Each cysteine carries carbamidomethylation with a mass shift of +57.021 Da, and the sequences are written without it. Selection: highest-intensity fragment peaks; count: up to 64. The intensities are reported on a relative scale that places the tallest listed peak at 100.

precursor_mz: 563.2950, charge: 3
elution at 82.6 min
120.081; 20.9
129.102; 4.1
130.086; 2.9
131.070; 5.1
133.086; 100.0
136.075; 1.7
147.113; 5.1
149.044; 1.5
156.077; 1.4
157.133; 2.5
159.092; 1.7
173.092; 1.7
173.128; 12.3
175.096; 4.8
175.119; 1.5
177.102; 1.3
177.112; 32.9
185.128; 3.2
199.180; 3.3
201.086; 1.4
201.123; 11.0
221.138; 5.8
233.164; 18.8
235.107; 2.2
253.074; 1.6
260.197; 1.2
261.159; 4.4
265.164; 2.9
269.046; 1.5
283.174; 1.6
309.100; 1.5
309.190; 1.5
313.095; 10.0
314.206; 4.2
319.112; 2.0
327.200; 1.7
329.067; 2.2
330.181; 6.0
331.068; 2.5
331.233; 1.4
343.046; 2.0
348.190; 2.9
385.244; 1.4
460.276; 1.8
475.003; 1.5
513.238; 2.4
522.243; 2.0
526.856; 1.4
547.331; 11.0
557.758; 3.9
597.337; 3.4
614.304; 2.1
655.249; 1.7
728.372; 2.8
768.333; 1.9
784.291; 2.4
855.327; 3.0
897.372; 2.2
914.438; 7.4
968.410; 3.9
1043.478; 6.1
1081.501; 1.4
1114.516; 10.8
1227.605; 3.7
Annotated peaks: 147.113 is y1 +K; 260.197 is y2 +I; 331.233 is y3 +A; 460.276 is y4 +E; 597.337 is y5 +H; 728.372 is y6 +M; 914.438 is y8 +GE; 1043.478 is y9 +E; 522.243 is y9^2+; 1114.516 is y10 +A; 557.758 is y10^2+; 1227.605 is y11 +I; 614.304 is y11^2+; 261.159 is b2 +IF; 348.190 is b3 +S; 129.102 is y1-H2O; 130.086 is y1-NH3; 314.206 is y3-NH3; 513.238 is y9-H2O^2+; 330.181 is b3-H2O; 233.164 is a2; 385.244 is SIIA internal; 120.081 is immonium F
Likeliest peptide: IFSIIAEGEMHEAIK [confident]
PTMs: none
Theoretical neutral mass: 1686.8651 Da
Intensity explained: 32%
Backbone bonds with an ion: 12 of 14
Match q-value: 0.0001
Source protein: Importin-5 (IPO5, O00410)
Protein positions: 1038-1052

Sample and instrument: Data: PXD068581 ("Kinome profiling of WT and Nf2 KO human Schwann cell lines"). Sample source (organism): Homo sapiens. Conditions of this sample: strain: hTERT ipn02.3 2lambda Schwann cell line; material: cultured Schwann cells; genotype: NF2 knockout; clone: NF2 knockout clone 3; medium: DMEM with 10% fetal bovine serum; extract: multiplexed kinase inhibitor bead (MIB) enrichment. Protein digestion was performed with trypsin. Acquired on Q Exactive HF with HCD.